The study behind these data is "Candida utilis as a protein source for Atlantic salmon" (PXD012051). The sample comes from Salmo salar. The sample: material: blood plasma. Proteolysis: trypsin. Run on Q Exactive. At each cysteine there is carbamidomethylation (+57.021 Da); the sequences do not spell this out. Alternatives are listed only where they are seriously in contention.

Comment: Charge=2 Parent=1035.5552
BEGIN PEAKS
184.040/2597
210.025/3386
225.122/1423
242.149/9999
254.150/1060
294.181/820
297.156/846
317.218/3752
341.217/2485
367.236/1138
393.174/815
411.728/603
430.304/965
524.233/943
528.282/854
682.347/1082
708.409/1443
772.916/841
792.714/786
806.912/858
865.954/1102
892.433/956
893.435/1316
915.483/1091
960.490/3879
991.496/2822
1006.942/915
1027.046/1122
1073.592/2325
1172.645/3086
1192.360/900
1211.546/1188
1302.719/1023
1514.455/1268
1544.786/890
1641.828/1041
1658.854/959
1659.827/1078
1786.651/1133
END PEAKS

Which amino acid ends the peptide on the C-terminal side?
Lysine (K)

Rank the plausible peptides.
LQVADNKEVLHDMFLGLK
Confidence: 99%
Next best: none in contention

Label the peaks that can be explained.
mz,ion
242.15,b2
960.49,y8
317.22,y3
1172.65,y10
341.22,b3
1073.59,y9
708.41,y6
225.12,b2-NH3
1027.05,precursor-NH3(2+)
1641.83,y14-NH3
430.30,y4
1658.85,y14
528.28,y9-H2O(2+)

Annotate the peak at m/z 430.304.
At m/z 430.304 the ion is y4, which denotes the last 4 residues (LGLK), charge 1+.

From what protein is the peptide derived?
Apolipoprotein B-100 isoform X1 (apobb.1, A0A1S3M8X5), residues 3504 to 3521; it is shared, with other genes numbering 1.